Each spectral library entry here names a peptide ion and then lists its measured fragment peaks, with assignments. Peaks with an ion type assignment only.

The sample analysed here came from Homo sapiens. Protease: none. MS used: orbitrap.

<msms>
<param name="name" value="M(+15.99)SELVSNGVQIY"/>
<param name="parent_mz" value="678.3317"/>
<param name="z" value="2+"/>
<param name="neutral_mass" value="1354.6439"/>
<peak_mz>101.072 136.076 182.082 235.076 259.104 285.156 295.167 330.168 364.118 405.213 423.223 459.189 477.203 548.280 558.257 576.271 645.286 663.302 817.336 834.371 915.429 916.407 933.435 1043.495 1061.490</peak_mz>
<h>50.0 66.4 94.1 57.3 13.2 14.4 52.1 15.5 66.0 22.5 11.6 16.9 69.8 18.9 17.2 54.5 14.2 17.6 16.3 100.0 13.7 18.3 27.4 11.7 12.8</h>
<label>"Q immonium" "Y immonium" "y1" "b2" "int(SNG)" "int(GVQ)" "y2" "int(SEL)" "b3" "y3-H2O" "y3" "b4-H2O" "b4" "a5" "b5-H2O" "b5" "b6-H2O" "b6" "b8-NH3" "b8" "b9-H2O" "b9-NH3" "b9" "b10-H2O" "b10"</label>
</msms>
Match probability: 0.99

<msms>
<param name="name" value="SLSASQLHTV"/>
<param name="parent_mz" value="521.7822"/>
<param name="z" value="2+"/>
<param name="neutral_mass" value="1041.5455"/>
<peak_mz>84.045 86.097 101.072 110.072 131.082 159.077 173.129 201.124 216.099 239.114 251.151 270.145 288.157 338.184 356.196 451.267 466.239 469.276 597.334 666.359 684.368 737.386 755.407 824.430 842.433</peak_mz>
<h>2.0 30.4 2.0 7.6 5.1 4.7 100.0 20.6 2.2 3.5 4.8 5.2 2.7 10.1 12.5 4.2 2.2 2.8 2.2 3.8 8.6 2.7 3.8 7.5 15.8</h>
<label>"Q-NH3 immonium" "L/I immonium" "Q immonium" "H immonium" "int(SA-CO)" "int(SA)" "a2" "b2" "int(SQ)" "int(HT)" "int(LH)" "b3-H2O" "b3" "y3-H2O" "y3" "y4-H2O" "int(SQLH)" "y4" "y5" "y6-H2O" "y6" "y7-H2O" "y7" "b8" "y8"</label>
</msms>
Match probability: 0.99

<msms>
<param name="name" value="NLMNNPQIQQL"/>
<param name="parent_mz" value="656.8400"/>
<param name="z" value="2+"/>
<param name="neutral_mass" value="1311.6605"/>
<peak_mz>101.072 104.053 132.103 200.140 228.135 242.150 243.135 260.161 339.204 340.160 359.175 360.134 370.211 371.195 453.248 467.262 473.219 484.284 570.236 587.261 595.324 684.313 709.382 726.420 795.348 812.376 908.430 925.461</peak_mz>
<h>29.4 13.4 19.8 82.6 50.3 100.0 68.9 32.3 27.9 13.6 27.9 16.8 45.6 20.7 11.6 29.3 9.7 12.4 22.4 37.0 17.3 8.1 12.0 24.3 21.6 24.0 12.9 16.2</h>
<label>"Q immonium" "M immonium" "y1" "a2" "b2" "y2-H2O" "y2-NH3" "y2" "int(PQI)" "int(NPQ)" "b3" "int(MNN)" "y3-H2O" "y3-NH3" "int(NPQI)" "int(PQIQ)" "b4" "y4-NH3" "b5-NH3" "b5" "int(PQIQQ)" "b6" "y6-NH3" "y6" "b7-NH3" "b7" "b8-NH3" "b8"</label>
</msms>
Match probability: 0.99

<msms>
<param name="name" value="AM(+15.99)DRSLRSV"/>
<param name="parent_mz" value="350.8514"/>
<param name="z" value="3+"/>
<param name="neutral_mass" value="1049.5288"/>
<peak_mz>86.097 118.087 155.081 205.119 329.518 359.223 361.220 416.737 458.255 474.306 481.248 490.254 561.336</peak_mz>
<h>14.8 4.8 3.8 5.6 29.8 31.9 6.4 48.1 100.0 4.9 4.3 67.0 14.1</h>
<label>"L/I immonium" "y1" "b2-CH4SO" "y2" "parent-CH4SO^3" "y6^2" "y3" "y7^2" "y8-CH4SO^2" "y4" "y8-H2O^2" "y8^2" "y5"</label>
</msms>
Match probability: 0.99